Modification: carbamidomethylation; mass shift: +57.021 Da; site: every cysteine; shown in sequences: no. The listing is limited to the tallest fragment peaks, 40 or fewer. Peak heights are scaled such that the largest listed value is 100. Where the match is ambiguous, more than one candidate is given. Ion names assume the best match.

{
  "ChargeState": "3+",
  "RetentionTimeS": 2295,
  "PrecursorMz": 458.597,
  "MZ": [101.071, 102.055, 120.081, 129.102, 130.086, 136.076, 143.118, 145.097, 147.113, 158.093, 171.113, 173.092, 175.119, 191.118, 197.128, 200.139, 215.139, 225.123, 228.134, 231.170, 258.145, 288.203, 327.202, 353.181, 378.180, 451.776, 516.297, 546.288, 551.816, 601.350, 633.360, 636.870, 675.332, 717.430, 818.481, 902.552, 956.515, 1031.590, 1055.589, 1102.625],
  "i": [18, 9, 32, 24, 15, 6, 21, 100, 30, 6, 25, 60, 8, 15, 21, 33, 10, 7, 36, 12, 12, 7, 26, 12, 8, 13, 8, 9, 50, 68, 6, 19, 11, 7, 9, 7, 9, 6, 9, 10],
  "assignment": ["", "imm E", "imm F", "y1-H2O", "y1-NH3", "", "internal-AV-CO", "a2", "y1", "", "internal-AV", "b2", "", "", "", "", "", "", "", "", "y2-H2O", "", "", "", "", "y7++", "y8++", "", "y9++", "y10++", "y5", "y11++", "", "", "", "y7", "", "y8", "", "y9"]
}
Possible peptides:
* TAVAELRPLFEK (prob. 0.99)
Mods: none
Cleavages seen: 7 of 11
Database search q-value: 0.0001
Protein: RNA-binding protein lark (PSYICH_LOCUS10622, A0A9P0GBQ2)

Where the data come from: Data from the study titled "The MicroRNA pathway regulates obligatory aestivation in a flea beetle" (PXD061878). Material from Psylliodes chrysocephalus was analysed. Sample conditions: material: whole body, adult females (pool of 4). Digestion was done with trypsin. Measured on Q Exactive (HCD).